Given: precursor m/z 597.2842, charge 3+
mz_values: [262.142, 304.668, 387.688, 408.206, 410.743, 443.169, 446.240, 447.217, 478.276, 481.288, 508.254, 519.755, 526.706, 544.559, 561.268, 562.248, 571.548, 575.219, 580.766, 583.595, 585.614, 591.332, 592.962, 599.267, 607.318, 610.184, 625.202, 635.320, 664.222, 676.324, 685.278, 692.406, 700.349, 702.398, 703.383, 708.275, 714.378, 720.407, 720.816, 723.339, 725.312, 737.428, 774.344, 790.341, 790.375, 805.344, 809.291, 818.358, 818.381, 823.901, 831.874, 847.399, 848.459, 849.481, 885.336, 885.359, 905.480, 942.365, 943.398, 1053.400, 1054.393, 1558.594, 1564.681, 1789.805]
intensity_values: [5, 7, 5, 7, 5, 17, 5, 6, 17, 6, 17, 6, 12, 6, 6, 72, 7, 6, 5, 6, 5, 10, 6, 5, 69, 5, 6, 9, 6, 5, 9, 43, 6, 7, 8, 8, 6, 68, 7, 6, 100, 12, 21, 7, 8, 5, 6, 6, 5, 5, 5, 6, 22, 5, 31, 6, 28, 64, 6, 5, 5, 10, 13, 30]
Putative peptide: VLHQELQGC[Carbamidomethyl]YDNADK
Confidence: 99%
Modifications: carbamidomethylation on C9 | Molecular formula: C75H116N22O27S | Precursor error: +11.5 ppm | Share of listed intensity explained: 68% | Bond coverage: 10 of 14 | From protein: Angiomotin-like protein 1 (Amotl1, Q9D4H4) | Location: 465-479 | Taxon: Mus musculus | Measured neutral mass: 1788.831 Da | Residues the ladder does not order: V1-H3, N12-A13, D14-K15
Matched peaks: 725.312: y6, 562.248: y5, 607.318: b5, 720.407: b6, 942.365: y8, 692.406: a6, 885.336: y7, 1789.805: p, 905.480: b8, 848.459: b7, 508.254: internal LHQE, 443.169: y7++, 478.276: b4, 526.706: y9-H2O++, 708.275: y6-NH3, 703.383: b6-NH3, 702.398: b6-H2O, 720.816: y12++, 447.217: y4, 262.142: y2, 1053.400: y9-NH3

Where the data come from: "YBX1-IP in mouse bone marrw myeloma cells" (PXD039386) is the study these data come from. The sample under study is from Mus musculus. Peptides were generated by digestion with trypsin. Spectra from Q Exactive HF, fragmentation method CID.